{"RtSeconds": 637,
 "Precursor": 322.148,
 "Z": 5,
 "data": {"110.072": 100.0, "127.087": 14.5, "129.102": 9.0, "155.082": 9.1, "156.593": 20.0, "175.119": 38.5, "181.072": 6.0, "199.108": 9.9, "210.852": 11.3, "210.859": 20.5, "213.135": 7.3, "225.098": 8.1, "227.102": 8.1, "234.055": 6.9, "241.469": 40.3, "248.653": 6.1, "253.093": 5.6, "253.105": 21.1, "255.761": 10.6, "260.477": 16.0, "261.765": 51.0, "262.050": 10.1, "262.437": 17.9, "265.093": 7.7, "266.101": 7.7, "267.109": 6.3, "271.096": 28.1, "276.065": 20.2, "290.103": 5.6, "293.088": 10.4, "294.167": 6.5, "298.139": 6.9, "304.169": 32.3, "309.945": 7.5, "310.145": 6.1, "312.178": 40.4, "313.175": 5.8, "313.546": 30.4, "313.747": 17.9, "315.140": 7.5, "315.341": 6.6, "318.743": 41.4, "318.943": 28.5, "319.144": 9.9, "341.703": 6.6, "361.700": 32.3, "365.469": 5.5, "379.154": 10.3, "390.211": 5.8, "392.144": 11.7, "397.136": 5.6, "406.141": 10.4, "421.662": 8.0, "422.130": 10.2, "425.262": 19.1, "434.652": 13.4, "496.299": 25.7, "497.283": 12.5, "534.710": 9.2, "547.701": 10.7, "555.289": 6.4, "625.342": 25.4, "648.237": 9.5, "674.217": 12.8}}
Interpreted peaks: 175.119 y1 +R | 312.178 y2 +H | 156.593 y2++ | 425.262 y3 +L | 213.135 y3++ | 496.299 y4 +A | 248.653 y4++ | 625.342 y5 +E | 313.175 y5++ | 361.700 y6++ +P | 241.469 y6+++ | 390.211 y7++ +G | 260.477 y7+++ | 181.072 b1 +(carb)-H | 294.167 y2-H2O | 304.169 y5-H2O++ | 318.743 parent-NH3^5 | 127.087 internal GP-CO | 155.082 internal GP | 199.108 internal PE-CO | 225.098 internal HD-CO | 227.102 internal PE | 253.093 internal HD | 267.109 internal EH | 298.139 internal PEA | 110.072 imm H | 318.943 parent-NH3^5 M+1 | 319.144 parent-NH3^5 M+2
Best match: (carb)-HEEHDHGPEALHR
Posterior probability: 99%
Runners-up: none
Share of listed intensity explained: 56%
Bonds covered: 8 of 12
Protein: Zinc transporter ZIP10 (SLC39A10, Q9ULF5)
Residues: 26-38
Taxon: Homo sapiens
Precursor neutral mass: 1605.704 Da

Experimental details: The sample was taken from Homo sapiens. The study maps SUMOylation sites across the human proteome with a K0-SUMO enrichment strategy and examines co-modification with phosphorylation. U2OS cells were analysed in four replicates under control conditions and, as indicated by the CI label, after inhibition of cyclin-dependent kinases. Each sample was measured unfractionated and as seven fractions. Experimental condition: strain: U2OS; material: cells; extract: SUMO-modified peptides enriched; method: Q Exactive HF, unfractionated; fraction: unfractionated. Fragmentation method: HCD.